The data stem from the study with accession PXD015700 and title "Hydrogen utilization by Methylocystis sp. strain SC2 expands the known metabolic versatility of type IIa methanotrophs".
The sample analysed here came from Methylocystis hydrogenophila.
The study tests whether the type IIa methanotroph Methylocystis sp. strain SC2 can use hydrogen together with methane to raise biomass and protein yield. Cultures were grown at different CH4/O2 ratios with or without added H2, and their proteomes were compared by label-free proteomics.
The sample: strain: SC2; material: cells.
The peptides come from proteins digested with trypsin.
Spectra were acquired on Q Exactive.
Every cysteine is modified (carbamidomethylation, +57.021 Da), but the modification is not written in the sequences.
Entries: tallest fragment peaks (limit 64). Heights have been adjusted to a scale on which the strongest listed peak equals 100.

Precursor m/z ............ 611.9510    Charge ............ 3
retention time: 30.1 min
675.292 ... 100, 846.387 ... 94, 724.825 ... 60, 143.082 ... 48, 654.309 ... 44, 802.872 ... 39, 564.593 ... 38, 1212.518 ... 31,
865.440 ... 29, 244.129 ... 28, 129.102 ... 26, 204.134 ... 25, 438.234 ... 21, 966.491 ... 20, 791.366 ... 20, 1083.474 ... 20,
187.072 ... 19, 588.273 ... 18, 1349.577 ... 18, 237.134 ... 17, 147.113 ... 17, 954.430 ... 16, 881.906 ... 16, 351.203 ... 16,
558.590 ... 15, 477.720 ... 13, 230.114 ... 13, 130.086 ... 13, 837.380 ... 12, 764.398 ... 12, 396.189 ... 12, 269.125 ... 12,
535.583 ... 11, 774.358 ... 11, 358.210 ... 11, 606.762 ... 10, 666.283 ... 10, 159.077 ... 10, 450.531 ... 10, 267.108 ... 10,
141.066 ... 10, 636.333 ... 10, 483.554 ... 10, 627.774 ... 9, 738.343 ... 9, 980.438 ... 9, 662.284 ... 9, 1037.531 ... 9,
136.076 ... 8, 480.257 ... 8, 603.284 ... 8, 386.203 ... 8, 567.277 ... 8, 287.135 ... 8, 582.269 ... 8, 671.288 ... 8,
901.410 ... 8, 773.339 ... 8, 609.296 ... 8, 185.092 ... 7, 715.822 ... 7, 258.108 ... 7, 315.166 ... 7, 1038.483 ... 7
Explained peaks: 675.292 (y11++), 846.387 (y15++), 724.825 (y12++), 143.082 (b2), 654.309 (y6), 802.872 (y14++), 564.593 (y15+++), 1212.518 (y10), 244.129 (internal SGV), 129.102 (y1-H2O), 204.134 (y2), 438.234 (y4), 791.366 (y7), 1083.474 (y9), 588.273 (y16+++), 1349.577 (y11), 237.134 (internal VH), 147.113 (y1), 954.430 (y8), 881.906 (y16++), 351.203 (y3), 477.720 (y8++), 230.114 (b3), 130.086 (y1-NH3), 837.380 (y15-H2O++), 396.189 (y7++), 269.125 (b4-H2O), 535.583 (y14+++), 774.358 (y13++), 358.210 (a5), 606.762 (y10++), 666.283 (y11-H2O++), 159.077 (internal AS), 267.108 (internal HE), 141.066 (internal AS-H2O), 136.076 (imm. Y), 386.203 (b5), 567.277 (y5), 287.135 (b4), 715.822 (y12-H2O++), 315.166 (internal ASGV)
ID: AASGVVHEEYHSESFGK, probability 99%
Modifications: none
Molecular formula: C80H116N22O28
Error: -1.0 ppm
Intensity explained: 79%
Cleavages seen: 16 of 16
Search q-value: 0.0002
Precursor neutral mass: 1832.831 Da
Residues the ladder does not order: none